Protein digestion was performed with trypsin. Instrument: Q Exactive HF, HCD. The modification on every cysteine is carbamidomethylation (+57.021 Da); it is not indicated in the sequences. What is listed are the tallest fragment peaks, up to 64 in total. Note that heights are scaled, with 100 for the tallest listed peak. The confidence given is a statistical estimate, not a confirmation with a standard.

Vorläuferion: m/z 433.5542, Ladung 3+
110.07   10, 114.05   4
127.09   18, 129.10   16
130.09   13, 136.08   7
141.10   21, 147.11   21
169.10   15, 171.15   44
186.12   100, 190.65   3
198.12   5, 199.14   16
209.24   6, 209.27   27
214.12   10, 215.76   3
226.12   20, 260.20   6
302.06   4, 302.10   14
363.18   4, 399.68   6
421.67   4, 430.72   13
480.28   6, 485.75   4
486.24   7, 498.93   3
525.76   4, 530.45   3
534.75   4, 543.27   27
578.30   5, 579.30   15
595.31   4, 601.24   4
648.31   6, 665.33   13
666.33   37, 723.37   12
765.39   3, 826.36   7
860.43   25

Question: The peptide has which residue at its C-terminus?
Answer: Lysine, symbol K.

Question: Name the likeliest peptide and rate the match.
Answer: NVPQHQDGYIK - secure

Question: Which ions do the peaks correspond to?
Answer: 110.07 immonium H, 129.10 y1-H2O, 130.09 y1-NH3, 136.08 immonium Y, 147.11 y1, 186.12 a2, 198.12 internal PQ-CO, 214.12 b2, 226.12 internal PQ, 260.20 y2, 363.18 internal PQH, 430.72 y7 2+, 480.28 y4, 485.75 y8-H2O 2+, 486.24 y8-NH3 2+, 534.75 y9-NH3 2+, 543.27 y9 2+, 595.31 y5, 723.37 y6, 860.43 y7

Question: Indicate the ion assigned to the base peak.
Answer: mz=186.12; ion=a2; description=the first 2 residues (NV), charge 1+, minus CO